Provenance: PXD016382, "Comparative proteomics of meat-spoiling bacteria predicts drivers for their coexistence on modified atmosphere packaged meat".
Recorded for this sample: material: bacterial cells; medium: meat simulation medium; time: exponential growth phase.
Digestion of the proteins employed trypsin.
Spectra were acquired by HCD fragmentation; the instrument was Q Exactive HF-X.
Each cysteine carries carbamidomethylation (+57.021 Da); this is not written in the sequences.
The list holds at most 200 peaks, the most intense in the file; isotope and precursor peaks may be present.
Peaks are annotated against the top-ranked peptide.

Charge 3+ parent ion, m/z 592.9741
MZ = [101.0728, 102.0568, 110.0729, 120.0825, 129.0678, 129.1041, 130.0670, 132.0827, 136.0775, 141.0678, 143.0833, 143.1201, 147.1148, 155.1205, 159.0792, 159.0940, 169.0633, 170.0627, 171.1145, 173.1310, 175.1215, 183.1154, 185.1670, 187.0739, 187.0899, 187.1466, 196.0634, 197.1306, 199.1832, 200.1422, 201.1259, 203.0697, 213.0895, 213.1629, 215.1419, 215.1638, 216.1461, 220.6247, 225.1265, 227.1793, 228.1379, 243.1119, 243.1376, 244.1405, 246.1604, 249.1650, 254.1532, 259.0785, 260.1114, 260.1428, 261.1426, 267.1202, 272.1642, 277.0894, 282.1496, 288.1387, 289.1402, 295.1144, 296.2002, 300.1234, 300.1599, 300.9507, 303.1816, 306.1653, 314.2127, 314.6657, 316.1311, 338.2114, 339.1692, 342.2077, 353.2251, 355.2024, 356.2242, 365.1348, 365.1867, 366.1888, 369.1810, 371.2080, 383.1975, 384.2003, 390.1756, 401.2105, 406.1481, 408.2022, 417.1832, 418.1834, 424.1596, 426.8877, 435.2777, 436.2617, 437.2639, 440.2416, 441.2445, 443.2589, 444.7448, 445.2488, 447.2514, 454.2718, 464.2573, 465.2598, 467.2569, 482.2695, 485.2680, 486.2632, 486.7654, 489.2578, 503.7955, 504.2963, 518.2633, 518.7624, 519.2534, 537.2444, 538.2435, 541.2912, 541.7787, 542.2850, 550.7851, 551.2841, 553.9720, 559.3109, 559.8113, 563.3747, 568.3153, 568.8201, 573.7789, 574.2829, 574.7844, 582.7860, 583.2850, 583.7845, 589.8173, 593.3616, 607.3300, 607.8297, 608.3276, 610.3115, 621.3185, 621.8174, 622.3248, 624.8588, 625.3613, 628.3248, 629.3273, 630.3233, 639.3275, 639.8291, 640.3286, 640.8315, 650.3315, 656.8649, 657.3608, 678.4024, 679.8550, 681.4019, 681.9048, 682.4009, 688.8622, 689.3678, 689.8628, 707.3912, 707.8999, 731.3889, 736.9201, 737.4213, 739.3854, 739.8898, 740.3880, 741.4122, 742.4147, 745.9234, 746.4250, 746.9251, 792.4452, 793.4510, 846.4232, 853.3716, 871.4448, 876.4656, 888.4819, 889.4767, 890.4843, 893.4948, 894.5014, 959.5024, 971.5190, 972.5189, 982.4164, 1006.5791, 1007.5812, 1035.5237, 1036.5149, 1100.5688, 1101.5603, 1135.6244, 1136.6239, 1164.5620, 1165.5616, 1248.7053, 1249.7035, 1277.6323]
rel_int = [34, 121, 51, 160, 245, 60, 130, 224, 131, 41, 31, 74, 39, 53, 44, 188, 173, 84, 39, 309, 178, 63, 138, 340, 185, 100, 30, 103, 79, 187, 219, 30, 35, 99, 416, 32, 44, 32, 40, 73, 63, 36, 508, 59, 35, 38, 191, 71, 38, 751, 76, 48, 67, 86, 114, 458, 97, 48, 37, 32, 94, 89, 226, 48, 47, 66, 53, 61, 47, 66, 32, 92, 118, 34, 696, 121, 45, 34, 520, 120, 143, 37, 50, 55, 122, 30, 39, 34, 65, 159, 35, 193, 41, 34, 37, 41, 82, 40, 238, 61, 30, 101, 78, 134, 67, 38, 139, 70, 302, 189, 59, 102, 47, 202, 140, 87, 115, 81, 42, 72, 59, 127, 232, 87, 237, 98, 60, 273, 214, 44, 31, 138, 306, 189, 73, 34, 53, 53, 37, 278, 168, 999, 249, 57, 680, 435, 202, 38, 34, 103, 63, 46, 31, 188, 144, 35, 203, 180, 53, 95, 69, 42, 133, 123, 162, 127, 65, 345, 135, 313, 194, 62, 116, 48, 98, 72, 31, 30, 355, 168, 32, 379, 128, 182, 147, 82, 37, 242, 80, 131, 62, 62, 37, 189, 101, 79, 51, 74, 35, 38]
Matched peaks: 102.06 a1 | 110.07 imm. H | 120.08 imm. F | 159.08 a2 | 169.06 b2-18 | 175.12 y1 | 187.07 b2 | 220.62 y4(2+) | 246.16 y2 | 272.16 a3 | 282.15 b3-18 | 296.20 internal LTV-18 | 300.16 b3 | 303.18 y3 | 314.21 internal LTV | 314.67 y6(2+) | 342.21 internal VLE | 371.21 y7(2+) | 383.20 b4-18 | 384.20 b4-18 iso1 | 390.18 internal LEM(ox) | 401.21 b4 | 406.15 internal EM(ox)F-18 | 408.20 internal M(ox)FI | 424.16 internal EM(ox)F | 440.24 y4 | 441.24 y4 iso1 | 443.26 internal TVLE | 444.74 y8(2+) | 445.25 y8(2+) iso1 | 482.27 b5-18 | 486.26 y9-64(2+) | 486.77 y9-64(2+) iso1 | 518.26 y9(2+) | 518.76 y9(2+) iso1 | 537.24 internal LEM(ox)F | 538.24 internal LEM(ox)F iso1 | 541.29 y5 | 550.79 y10-64(2+) | 551.28 y10-64(2+) iso1 | 573.78 y10-18(2+) | 574.28 y10-18(2+) iso1 | 574.78 y10-18(2+) iso2 | 582.79 y10(2+) | 583.29 y10(2+) iso1 | 583.78 y10(2+) iso2 | 607.33 y11-64(2+) | 607.83 y11-64(2+) iso1 | 608.33 y11-64(2+) iso2 | 610.31 y6-18 | 628.32 y6 | 629.33 y6 iso1 | 639.33 y11(2+) | 639.83 y11(2+) iso1 | 640.33 y11(2+) iso2 | 640.83 y11(2+) iso3 | 656.86 y12-64(2+) | 657.36 y12-64(2+) iso1 | 679.86 y12-18(2+) | 688.86 y12(2+) | 689.37 y12(2+) iso1 | 707.39 y13-64(2+) | 739.39 y13(2+) | 739.89 y13(2+) iso1 | 740.39 y13(2+) iso2 | 741.41 y7 | 742.41 y7 iso1 | 888.48 y8 | 971.52 y9-64 | 972.52 b9-64 | 1035.52 y9 | 1100.57 y10-64 | 1164.56 y10 | 1165.56 y10 iso1
Best hit: EGLTVLEM(ox)FISTHGAR
Confidence: 0.90
Modifications: oxidation on M8; Formula: C77H125N21O25S; Mass error: +7.2 ppm; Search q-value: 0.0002